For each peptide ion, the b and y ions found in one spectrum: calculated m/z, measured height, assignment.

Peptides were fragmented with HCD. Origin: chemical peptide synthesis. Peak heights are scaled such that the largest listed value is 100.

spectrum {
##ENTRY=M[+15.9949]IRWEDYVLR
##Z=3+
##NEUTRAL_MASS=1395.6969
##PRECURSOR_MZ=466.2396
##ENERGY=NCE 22
175.119  9 y1
194.139  8 y3^2
209.118  3 b3^2
261.127  6 b2
275.671  21 y4^2
288.203  70 y2
302.157  6 b4^2
333.184  8 y5^2
366.679  36 b5^2
387.271  100 y3
417.228  8 b3
424.192  52 b6^2
490.745  4 y7^2
505.724  12 b7^2
550.335  59 y4
555.258  3 b8^2
568.796  82 y8^2
603.307  13 b4
625.338  27 y9^2
665.362  62 y5
732.350  15 b5
794.404  5 y6
847.377  39 b6
980.484  2 y7
1010.440  14 b7
1109.508  1 b8
}

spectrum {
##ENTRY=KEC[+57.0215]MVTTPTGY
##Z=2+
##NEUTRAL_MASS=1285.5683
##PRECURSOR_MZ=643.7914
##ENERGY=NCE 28
182.081  30 y1
239.103  38 y2
258.145  2 b2
340.150  9 y3
375.170  2 b6^2
418.175  3 b3
425.694  1 b7^2
437.203  100 y4
524.744  1 b9^2
538.251  16 y5
549.216  7 b4
553.254  1 b10^2
639.298  4 y6
648.284  26 b5
738.367  2 y7
749.332  14 b6
850.380  54 b7
869.407  1 y8
947.432  1 b8
1048.480  16 b9
1105.502  10 b10
}

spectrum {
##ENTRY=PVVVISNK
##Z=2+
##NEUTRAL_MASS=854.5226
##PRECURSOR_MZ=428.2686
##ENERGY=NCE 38
147.113  38 y1
197.128  100 b2
261.156  34 y2
296.197  38 b3
348.188  95 y3
395.265  12 b4
461.272  52 y4
560.340  33 y5
659.409  31 y6
758.477  12 y7
}

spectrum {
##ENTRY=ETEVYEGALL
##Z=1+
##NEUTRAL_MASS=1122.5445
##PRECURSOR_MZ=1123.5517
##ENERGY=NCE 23
245.186  1 y2
360.140  5 b3
373.245  1 y4
459.209  14 b4
502.287  10 y5
622.272  16 b5
665.350  24 y6
751.314  23 b6
764.419  4 y7
808.336  14 b7
879.373  100 b8
992.457  80 b9
}